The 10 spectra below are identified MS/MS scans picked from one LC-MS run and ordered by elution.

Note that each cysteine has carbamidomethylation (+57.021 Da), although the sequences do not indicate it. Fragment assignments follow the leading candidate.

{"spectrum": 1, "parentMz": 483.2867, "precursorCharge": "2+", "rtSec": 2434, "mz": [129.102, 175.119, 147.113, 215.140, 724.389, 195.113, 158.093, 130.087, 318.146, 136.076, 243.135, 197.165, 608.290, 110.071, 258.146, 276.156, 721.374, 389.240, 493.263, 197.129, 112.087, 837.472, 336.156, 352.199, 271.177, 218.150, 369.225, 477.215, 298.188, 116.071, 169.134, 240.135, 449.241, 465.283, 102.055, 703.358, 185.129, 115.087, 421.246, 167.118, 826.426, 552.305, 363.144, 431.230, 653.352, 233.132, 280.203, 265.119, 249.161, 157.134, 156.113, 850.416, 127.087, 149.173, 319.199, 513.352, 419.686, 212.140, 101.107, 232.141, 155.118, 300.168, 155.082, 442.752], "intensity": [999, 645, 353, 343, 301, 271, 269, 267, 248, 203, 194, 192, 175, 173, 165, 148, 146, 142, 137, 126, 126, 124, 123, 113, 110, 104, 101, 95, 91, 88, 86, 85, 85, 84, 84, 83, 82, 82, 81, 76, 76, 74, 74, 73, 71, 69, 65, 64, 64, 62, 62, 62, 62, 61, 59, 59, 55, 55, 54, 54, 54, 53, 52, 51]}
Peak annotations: a1 (101.107), E immonium (102.055), y1-18 (129.102), y1-17 (130.087), Y immonium (136.076), y1 (147.113), y2-18 (258.146), y2 (276.156), ATY-18 internal (318.146), ATY internal (336.156), y3 (389.240), IATY internal (449.241), y4 (552.305), y5 (653.352), y6 (724.389), y7 (837.472)
Best hit: KIATYIEK - 99%
Likely also present: IEIDSSTAK (2+, m/z 482.25): y2 (218.150), b2 (243.135), y3 (319.199), y5 (493.263), y6 (608.290), y7 (721.374), y8 (850.416)

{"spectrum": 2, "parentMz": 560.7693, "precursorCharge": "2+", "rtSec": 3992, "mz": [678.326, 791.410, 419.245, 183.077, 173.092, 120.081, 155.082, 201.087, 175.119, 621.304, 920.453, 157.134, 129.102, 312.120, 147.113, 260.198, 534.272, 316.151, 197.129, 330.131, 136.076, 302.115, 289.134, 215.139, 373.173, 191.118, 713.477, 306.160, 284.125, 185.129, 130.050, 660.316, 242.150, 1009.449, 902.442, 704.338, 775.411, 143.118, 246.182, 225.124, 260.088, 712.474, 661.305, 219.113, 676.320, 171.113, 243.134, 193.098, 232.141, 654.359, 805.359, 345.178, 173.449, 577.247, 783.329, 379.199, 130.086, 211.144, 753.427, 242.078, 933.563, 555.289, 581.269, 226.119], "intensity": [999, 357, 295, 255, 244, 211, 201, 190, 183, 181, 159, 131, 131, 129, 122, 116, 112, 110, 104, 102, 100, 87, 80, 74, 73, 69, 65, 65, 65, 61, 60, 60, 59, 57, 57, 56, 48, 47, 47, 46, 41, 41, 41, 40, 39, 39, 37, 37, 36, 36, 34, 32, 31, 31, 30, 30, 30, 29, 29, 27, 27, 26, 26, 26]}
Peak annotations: LG-28 internal (143.118), LG internal (171.113), a2 (173.092), y1 (175.119), b2-18 (183.077), b2 (201.087), EL-28 internal (215.139), EL-18 internal (225.124), GSD-18 internal (242.078), EL internal (243.134), GSD internal (260.088), y2-17 (289.134), y2 (306.160), b3-18 (312.120), SDL internal (316.151), b3 (330.131), LGSD internal (373.173), y3 (419.245), y4 (534.272), y5 (621.304), y6-18 (660.316), y6-17 (661.305), y6 (678.326), y7 (791.410), y8-18 (902.442), y8 (920.453)
Best hit: EAELGSDLMR - 99%

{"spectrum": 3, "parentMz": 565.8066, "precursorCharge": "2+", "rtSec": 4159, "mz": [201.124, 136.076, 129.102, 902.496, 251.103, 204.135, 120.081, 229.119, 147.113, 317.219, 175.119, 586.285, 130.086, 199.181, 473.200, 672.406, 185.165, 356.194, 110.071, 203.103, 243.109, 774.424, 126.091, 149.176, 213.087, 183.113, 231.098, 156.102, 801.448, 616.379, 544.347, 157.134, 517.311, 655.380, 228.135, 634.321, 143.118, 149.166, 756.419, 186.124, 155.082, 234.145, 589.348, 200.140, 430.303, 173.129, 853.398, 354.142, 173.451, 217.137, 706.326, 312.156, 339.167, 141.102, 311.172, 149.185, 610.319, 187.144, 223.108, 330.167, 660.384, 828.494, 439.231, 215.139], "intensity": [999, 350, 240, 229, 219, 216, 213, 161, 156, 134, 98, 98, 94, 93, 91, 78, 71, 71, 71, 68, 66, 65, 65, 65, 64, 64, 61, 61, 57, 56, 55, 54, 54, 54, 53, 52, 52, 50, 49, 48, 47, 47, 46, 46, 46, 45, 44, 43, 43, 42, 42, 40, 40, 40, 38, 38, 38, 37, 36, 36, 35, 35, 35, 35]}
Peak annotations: y1-18 (129.102), y1-17 (130.086), y1 (147.113), y2-18 (186.124), IT-28 internal (187.144), NI-28 internal (200.140), a2 (201.124), TE-28 internal (203.103), y2 (204.135), TE-18 internal (213.087), IT internal (215.139), NI internal (228.135), b2 (229.119), TE internal (231.098), QN internal (243.109), b3-18 (312.156), y3 (317.219), b3 (330.167), QNI internal (356.194), y4 (430.303), TEQN internal (473.200), y5 (544.347), y6-17 (655.380), y6 (672.406), y7 (801.448), y8 (902.496)
Best hit: DITEQNILGK - 99%

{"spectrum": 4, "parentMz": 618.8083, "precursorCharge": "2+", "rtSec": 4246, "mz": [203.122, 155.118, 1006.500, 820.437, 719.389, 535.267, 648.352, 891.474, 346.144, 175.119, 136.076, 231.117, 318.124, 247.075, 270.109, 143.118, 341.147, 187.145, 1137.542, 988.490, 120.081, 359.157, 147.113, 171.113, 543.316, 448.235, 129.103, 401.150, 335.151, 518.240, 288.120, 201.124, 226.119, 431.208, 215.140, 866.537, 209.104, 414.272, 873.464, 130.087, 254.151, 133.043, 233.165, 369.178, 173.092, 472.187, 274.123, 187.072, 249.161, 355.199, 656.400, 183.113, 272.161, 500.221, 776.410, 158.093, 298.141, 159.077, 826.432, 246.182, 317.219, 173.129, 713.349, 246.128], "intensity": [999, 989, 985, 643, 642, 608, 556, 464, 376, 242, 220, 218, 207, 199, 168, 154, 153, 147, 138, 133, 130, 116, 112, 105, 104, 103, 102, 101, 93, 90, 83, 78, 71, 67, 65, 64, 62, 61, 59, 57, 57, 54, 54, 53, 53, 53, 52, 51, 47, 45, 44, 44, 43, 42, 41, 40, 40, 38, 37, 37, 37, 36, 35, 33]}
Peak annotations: C(cam) immonium (133.043), y1-17 (158.093), DA-28 internal (159.077), AT internal (173.092), IS-28 internal (173.129), y1 (175.119), IS-18 internal (183.113), DA internal (187.072), IS internal (201.124), a2 (203.122), b2 (231.117), LC-28 internal (246.128), MD internal (247.075), AIS-18 internal (254.151), DAT-18 internal (270.109), AIS internal (272.161), LC internal (274.123), DAT internal (288.120), y2-17 (318.124), y2 (335.151), b3 (346.144), DATA internal (359.157), y3-17 (431.208), y3 (448.235), b5-18 (500.221), y4-17 (518.240), y4 (535.267), y5 (648.352), y6 (719.389), y7 (820.437), y8-18 (873.464), y8 (891.474), y9-18 (988.490), y9 (1006.500), y10 (1137.542)
Best hit: VMDATAISLCR - 99%

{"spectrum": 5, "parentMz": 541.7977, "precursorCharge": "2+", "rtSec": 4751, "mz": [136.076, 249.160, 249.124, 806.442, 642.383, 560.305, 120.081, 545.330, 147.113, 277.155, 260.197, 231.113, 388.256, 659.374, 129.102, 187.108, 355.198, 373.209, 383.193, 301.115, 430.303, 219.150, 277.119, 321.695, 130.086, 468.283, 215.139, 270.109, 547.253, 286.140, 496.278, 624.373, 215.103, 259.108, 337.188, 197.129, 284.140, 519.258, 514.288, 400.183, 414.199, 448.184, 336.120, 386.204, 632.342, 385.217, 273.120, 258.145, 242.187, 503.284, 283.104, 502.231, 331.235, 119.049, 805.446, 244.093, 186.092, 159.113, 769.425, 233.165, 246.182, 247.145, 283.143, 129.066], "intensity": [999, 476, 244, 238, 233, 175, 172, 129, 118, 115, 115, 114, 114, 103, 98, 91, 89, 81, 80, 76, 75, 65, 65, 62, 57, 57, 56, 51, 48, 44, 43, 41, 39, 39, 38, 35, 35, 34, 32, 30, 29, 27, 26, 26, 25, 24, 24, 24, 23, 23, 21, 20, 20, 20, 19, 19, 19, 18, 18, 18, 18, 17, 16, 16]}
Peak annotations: F immonium (120.081), GA internal (129.066), y1-18 (129.102), y1-17 (130.086), Y immonium (136.076), y1 (147.113), FV-28 internal (219.150), y2-18 (242.187), DGA internal (244.093), FV internal (247.145), a2 (249.160), y2 (260.197), b2 (277.155), GDGA internal (301.115), y3 (331.235), y4 (388.256), y5 (503.284), y6 (560.305), y7 (659.374), y8 (806.442)
Best hit: YIFVGDGAIK - 99%

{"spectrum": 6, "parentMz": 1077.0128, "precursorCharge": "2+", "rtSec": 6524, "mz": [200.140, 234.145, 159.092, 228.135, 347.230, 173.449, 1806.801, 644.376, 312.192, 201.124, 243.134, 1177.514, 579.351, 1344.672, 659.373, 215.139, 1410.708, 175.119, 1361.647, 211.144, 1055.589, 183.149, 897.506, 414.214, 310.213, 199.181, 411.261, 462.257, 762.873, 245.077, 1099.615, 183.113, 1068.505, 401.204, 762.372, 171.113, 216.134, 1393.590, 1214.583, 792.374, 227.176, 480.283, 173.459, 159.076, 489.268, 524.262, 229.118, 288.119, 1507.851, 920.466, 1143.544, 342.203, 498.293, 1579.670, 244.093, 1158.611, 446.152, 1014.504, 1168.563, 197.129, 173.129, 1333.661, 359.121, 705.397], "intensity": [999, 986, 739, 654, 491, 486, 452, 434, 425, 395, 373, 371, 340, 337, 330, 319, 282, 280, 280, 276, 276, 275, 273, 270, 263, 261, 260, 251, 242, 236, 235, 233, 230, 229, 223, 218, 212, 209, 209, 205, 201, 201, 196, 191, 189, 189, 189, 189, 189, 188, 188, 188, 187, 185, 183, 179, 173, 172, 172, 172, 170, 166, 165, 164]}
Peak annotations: W immonium (159.092), a2 (200.140), y2-18 (216.134), b2 (228.135), y2 (234.145), y3 (347.230), NED internal (359.121), b3 (414.214), SNED internal (446.152), y4 (462.257), y13^2 (762.372), y13^2+i (762.873), y7 (792.374), b8 (1014.504), precursor-17^2 (1068.505), b9 (1143.544), b10 (1214.583), a11 (1333.661), b11 (1361.647), b15 (1806.801)
Best hit: NLWTDIRDEAFSNEDLSK - 99%

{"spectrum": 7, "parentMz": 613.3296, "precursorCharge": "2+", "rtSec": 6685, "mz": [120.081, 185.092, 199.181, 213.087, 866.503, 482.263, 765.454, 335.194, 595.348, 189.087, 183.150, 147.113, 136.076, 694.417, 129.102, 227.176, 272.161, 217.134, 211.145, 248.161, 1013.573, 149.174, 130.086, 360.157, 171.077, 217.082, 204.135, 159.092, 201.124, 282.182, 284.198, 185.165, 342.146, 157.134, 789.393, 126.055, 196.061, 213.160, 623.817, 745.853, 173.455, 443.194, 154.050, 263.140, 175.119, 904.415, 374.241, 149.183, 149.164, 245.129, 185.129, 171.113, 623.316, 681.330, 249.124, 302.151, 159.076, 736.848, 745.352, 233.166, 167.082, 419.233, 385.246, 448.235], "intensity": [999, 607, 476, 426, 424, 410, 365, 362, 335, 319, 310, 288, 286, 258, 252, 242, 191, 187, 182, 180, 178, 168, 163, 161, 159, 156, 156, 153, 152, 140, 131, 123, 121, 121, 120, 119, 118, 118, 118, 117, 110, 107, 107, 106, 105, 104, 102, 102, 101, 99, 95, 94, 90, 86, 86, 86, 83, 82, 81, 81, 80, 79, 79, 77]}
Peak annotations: F immonium (120.081), y1-18 (129.102), y1-17 (130.086), y1 (147.113), ST-18 internal (171.077), AV internal (171.113), a2 (185.092), VL-28 internal (185.165), ST internal (189.087), b2 (213.087), VL internal (213.160), PF-28 internal (217.134), PF internal (245.129), y2 (248.161), FT internal (249.124), TAV internal (272.161), AVL internal (284.198), y3 (335.194), b3-18 (342.146), b3 (360.157), TAVL internal (385.246), FTAV internal (419.233), b4-18 (443.194), y4 (482.263), y5 (595.348), y6 (694.417), y7 (765.454), y8 (866.503), y9 (1013.573)
Best hit: DPFTAVLFSTK - 99%

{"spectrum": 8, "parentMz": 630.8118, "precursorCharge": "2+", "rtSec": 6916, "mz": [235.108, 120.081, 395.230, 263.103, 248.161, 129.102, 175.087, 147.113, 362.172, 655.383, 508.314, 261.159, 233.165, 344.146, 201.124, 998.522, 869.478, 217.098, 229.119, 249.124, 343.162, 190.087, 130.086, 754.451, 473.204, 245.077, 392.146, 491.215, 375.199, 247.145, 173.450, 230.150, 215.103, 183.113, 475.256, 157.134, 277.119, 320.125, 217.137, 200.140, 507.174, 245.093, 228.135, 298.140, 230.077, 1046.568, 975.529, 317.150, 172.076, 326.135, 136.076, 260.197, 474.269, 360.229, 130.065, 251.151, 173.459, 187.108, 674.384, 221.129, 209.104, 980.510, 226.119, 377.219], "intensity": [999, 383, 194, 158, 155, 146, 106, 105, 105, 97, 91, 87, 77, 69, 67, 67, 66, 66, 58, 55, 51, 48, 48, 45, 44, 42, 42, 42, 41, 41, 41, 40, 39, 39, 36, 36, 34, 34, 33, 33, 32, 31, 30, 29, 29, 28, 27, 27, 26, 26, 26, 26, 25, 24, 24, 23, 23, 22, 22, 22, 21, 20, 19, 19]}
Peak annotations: F immonium (120.081), y1-18 (129.102), y1-17 (130.086), y1 (147.113), DV-28 internal (187.108), DV internal (215.103), FT-28 internal (221.129), y2-18 (230.150), FL-28 internal (233.165), a2 (235.108), ED internal (245.077), b2-18 (245.093), VF internal (247.145), y2 (248.161), FT internal (249.124), FL internal (261.159), b2 (263.103), FE internal (277.119), EDV-18 internal (326.135), EDV internal (344.146), VFL internal (360.229), DVF internal (362.172), y3-18 (377.219), b3 (392.146), y3 (395.230), DVFL internal (475.256), FEDV internal (491.215), b4 (507.174), y4 (508.314), y5 (655.383), y6 (754.451), y7 (869.478), y8-18 (980.510), y8 (998.522)
Best hit: DFEDVFLFTK - 99%

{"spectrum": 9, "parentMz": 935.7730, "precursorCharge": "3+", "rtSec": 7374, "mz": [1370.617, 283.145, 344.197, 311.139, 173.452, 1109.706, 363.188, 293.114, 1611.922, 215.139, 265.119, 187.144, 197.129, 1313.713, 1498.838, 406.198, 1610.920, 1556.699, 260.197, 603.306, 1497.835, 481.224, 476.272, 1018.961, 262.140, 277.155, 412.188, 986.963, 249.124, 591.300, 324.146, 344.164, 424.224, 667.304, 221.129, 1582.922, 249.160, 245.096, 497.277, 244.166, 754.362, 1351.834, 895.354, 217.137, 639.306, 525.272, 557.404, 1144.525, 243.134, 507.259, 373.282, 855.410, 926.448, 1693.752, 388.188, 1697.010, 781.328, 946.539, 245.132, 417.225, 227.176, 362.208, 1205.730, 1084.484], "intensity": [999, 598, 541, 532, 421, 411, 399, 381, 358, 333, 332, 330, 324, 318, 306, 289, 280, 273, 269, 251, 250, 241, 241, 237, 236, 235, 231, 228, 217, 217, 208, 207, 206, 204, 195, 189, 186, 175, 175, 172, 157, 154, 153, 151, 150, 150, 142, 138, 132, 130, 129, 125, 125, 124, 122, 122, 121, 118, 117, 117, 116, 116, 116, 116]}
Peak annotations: a2 (187.144), b2-18 (197.129), b2 (215.139), y2 (262.140), PM[Oxidation]V internal (344.164), b3-18 (344.197), b3 (362.208), y3 (363.188), TFY internal (412.188), FYL internal (424.224), y4 (476.272), PM[Oxidation]VH internal (481.224), a4 (497.277), b4-18 (507.259), b4 (525.272), y5 (591.300), PM[Oxidation]VHW internal (667.304), y6 (754.362), y7 (855.410), y8 (926.448), y17-64^2 (986.963), y17^2 (1018.961), y18^2 (1084.484), y10 (1144.525), y12 (1370.617), y13 (1556.699), y14 (1693.752)
Best hit: LTFYLMPM[Oxidation]VHWPESMATYDITDK - 95%
Likely also present: EYLLELPLRADIALIK (2+, m/z 935.56): y2 (260.197), b2 (293.114), y3 (373.282), b3 (406.198), y5 (557.404), y10 (1109.706), b11 (1313.713), y12 (1351.834), b13 (1497.835), b14 (1610.920)

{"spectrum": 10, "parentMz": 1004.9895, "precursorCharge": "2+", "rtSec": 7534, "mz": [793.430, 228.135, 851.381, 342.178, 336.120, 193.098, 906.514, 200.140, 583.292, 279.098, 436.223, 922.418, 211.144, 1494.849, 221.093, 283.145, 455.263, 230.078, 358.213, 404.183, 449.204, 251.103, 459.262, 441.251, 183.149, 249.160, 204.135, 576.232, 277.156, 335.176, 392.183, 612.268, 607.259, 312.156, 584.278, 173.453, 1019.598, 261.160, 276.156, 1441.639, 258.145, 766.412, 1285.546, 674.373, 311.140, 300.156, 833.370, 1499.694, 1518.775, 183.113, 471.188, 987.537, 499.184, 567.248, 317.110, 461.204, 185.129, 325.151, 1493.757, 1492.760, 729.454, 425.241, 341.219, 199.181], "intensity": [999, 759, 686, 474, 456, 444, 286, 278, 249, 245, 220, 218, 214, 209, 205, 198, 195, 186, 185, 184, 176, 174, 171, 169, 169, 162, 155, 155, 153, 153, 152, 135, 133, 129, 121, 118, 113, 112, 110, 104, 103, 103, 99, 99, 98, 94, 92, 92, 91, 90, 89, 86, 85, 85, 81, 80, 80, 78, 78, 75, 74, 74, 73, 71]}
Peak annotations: a2 (200.140), b2 (228.135), y2-18 (258.145), y2 (276.156), b3-17 (325.151), LNI internal (341.219), b3 (342.178), b4 (455.263), PFTD internal (461.204), PFTDD internal (576.232), y5 (607.259), y7-18 (833.370), y7 (851.381), y8 (922.418), y11 (1285.546), y13 (1441.639)
Best hit: NLNIIGVMTMAPFTDDEK - 99%

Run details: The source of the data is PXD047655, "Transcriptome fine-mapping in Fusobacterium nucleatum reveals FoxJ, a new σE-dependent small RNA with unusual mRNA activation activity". Organism(s): Fusobacterium nucleatum subsp. nucleatum ATCC 23726. Sample conditions: strain: ATCC 23726; material: cells; genome: NZ_CP028109.1. Enzyme used for proteolysis: trypsin. Instrument used: Orbitrap Fusion. Fragmentation used: HCD.